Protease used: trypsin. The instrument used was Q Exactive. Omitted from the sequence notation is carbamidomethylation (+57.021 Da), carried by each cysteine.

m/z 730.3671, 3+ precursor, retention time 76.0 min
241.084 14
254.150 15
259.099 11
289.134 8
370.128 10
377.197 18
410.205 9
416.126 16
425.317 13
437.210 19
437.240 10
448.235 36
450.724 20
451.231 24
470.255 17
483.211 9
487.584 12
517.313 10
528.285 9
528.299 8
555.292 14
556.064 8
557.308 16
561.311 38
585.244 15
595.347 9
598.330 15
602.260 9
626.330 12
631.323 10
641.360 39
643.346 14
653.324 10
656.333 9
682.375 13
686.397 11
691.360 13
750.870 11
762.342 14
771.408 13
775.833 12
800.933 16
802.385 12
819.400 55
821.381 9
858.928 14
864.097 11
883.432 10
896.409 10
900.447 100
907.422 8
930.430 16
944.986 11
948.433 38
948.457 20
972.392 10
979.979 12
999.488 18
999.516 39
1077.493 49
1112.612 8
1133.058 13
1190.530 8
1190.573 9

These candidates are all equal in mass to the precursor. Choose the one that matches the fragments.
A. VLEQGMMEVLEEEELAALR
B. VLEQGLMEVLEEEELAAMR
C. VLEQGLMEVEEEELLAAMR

(B)
Per candidate, the matched b and y ions number 1 for A, 13 for B and 8 for C.

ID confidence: almost certain
Peak labels:
ion	m/z
y2-NH3	289.134
y3	377.197
y7²⁺	410.205
y4	448.235
b4	470.255
y5	561.311
b7	771.408
y7-NH3	802.385
y7	819.400
b8-NH3	883.432
b8	900.447
y8-H2O	930.430
y8	948.457
y17-H2O²⁺	979.979
b9	999.516
y9	1077.493
b10	1112.612
y10	1190.573